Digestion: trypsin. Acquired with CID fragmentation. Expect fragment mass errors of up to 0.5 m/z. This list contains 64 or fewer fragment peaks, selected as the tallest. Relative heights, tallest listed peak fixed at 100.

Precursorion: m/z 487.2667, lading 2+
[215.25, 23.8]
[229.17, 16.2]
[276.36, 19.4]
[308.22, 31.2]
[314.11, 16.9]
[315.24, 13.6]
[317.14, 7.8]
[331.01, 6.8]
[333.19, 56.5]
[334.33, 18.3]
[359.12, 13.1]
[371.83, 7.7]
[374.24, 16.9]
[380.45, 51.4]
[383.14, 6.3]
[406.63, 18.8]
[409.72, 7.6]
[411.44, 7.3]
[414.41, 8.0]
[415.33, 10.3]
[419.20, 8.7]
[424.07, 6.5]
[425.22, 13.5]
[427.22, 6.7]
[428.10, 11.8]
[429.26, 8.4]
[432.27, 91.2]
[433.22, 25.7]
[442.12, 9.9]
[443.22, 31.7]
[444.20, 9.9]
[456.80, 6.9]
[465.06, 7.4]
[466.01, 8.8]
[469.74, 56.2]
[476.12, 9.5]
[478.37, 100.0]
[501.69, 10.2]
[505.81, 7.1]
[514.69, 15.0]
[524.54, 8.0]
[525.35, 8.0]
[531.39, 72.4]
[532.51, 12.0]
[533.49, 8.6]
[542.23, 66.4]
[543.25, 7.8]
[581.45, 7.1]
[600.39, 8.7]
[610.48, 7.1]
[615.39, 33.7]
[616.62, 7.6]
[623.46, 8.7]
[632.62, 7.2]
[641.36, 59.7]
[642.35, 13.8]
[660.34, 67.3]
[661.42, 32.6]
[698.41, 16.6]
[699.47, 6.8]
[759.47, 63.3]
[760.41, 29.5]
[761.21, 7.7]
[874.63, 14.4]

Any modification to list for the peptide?
Negative.

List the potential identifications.
VDVEVVGTR (firm)

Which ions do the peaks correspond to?
215.25,b2
314.11,b3
333.19,y3
380.45,y7++
425.22,b4-H2O
432.27,y4
433.22,y4 iso1
443.22,b4
444.20,b4 iso1
478.37,prec-H2O++
531.39,y5
532.51,y5 iso1
542.23,b5
543.25,b5 iso1
641.36,b6
660.34,y6
661.42,y6 iso1
698.41,b7
699.47,b7 iso1
759.47,y7
760.41,y7 iso1

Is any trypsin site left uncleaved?
None were missed.